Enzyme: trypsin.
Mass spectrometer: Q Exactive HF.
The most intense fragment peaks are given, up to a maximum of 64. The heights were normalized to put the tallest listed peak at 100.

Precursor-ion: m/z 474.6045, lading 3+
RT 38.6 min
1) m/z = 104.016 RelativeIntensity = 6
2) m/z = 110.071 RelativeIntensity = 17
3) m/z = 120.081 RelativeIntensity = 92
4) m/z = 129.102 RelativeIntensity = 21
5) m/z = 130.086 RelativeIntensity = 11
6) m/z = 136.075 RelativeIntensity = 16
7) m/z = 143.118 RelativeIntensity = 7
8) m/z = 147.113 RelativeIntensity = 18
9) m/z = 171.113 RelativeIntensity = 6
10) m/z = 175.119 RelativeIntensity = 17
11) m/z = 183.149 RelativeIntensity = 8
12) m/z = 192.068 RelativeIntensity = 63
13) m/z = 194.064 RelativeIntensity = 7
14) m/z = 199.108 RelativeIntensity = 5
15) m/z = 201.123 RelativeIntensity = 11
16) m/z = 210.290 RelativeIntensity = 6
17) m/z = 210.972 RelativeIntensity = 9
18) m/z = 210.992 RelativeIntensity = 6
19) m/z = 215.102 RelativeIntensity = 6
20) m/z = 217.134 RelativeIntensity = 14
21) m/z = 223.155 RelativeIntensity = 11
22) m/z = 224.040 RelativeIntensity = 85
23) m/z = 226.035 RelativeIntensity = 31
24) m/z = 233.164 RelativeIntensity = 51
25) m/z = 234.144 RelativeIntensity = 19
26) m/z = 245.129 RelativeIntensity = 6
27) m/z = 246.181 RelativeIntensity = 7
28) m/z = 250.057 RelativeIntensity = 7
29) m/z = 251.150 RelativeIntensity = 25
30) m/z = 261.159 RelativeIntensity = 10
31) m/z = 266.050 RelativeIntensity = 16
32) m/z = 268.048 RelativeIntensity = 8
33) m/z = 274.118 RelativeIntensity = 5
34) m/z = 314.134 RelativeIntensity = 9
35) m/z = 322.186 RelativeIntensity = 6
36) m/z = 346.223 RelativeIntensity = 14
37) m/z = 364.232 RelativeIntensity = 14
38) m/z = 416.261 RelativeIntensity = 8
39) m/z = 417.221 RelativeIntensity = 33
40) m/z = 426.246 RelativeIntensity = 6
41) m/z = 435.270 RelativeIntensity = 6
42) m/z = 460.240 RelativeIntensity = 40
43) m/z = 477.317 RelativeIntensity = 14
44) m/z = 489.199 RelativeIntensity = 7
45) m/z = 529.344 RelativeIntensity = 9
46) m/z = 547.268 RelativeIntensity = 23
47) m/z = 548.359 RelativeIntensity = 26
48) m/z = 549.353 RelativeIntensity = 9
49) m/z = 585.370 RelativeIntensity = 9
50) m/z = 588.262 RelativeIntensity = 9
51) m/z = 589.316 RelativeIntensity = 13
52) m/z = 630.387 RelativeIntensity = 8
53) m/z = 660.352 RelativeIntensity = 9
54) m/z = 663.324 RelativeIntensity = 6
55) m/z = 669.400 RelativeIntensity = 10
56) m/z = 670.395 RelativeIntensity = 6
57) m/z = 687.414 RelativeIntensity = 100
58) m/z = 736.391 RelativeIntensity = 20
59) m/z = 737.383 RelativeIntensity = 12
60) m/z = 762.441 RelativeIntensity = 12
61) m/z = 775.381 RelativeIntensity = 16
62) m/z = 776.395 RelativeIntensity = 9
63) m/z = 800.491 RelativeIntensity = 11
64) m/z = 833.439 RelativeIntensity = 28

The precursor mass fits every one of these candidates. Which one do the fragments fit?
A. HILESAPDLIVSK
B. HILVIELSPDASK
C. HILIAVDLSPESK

The answer is C.

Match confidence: 0.99
Labelled peaks:
460.240,y4
548.359,b5
251.150,b2
547.268,y5
129.102,y1-H2O
234.144,y2
147.113,y1
110.071,imm. H
775.381,y7
346.223,b3-H2O
477.317,b4
364.232,b3
762.441,b7
223.155,a2
130.086,y1-NH3
314.134,internal SPE
660.352,y6